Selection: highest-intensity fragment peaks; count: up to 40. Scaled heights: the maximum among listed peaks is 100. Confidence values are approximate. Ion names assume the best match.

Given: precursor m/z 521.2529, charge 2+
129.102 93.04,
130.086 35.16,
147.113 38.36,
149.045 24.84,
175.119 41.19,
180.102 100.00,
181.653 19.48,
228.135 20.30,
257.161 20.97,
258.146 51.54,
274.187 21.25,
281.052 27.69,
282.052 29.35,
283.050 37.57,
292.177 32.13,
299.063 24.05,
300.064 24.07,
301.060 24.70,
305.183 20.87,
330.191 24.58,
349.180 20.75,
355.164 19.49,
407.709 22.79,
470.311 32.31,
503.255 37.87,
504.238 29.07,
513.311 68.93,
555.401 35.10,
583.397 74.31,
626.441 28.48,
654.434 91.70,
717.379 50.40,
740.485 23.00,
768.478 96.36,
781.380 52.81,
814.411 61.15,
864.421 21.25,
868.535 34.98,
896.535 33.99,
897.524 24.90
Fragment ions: 147.113: y1 | 305.183: y3 | 781.380: y7 | 129.102: y1-H2O | 130.086: y1-NH3 | 717.379: y7-CH4SO
Leading candidate: LM[+15.9949]DTIM[+15.9949]SAK 0.90
Modifications: oxidation on M2 and oxidation on M6
Formula: C42H76N10O16S2
Theoretical neutral mass: 1040.4882 Da
Matched intensity: 19%
Bonds covered: 3 of 8
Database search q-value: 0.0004
Source protein: Methionine synthase (metH, O33259)
Protein positions: 851-859
Organism: Mycobacterium tuberculosis
Neutral mass: 1040.491 Da
Order not shown by the fragments: L1-M2, D3-M6, S7-A8

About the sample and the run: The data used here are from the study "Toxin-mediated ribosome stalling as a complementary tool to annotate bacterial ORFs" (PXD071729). Organism of origin: Mycobacterium tuberculosis H37Rv. For digestion, trypsin was used. The spectra were recorded on Orbitrap Eclipse.